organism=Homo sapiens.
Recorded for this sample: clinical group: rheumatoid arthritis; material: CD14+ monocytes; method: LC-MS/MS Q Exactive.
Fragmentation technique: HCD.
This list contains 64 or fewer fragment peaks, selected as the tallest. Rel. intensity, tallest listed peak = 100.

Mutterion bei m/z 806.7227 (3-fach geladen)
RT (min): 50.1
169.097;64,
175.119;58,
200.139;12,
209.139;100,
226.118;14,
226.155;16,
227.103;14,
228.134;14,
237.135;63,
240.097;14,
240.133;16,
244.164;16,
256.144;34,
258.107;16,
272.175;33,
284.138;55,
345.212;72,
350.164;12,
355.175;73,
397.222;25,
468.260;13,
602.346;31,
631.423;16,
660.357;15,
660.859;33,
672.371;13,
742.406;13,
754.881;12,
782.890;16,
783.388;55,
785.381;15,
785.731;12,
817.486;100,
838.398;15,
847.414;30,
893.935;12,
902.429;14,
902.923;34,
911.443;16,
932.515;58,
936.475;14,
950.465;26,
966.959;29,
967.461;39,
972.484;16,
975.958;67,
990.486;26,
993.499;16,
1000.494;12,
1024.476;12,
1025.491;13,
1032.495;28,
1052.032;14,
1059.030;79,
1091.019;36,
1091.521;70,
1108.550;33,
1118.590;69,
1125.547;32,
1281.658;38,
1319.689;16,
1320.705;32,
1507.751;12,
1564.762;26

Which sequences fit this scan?
APWIEQEGPEYWDGETRKVK (highly likely, 90%)

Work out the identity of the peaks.
631.423 (y5) | 817.486 (y7) | 932.515 (y8) | 1118.590 (y9) | 1281.658 (y10) | 1507.751 (y12) | 1564.762 (y13) | 782.890 (y13++) | 847.414 (y14++) | 975.958 (y16++) | 1032.495 (y17++) | 1125.547 (y18++) | 169.097 (b2) | 355.175 (b3) | 468.260 (b4) | 838.398 (y14-H2O++) | 902.429 (y15-H2O++) | 902.923 (y15-NH3++) | 966.959 (y16-H2O++) | 227.103 (PE internal) | 240.097 (EQ-H2O internal) | 256.144 (PW-CO internal) | 258.107 (EQ internal) | 284.138 (PW internal) | 397.222 (PWI internal) | 967.461 (y16-H2O++ isotope)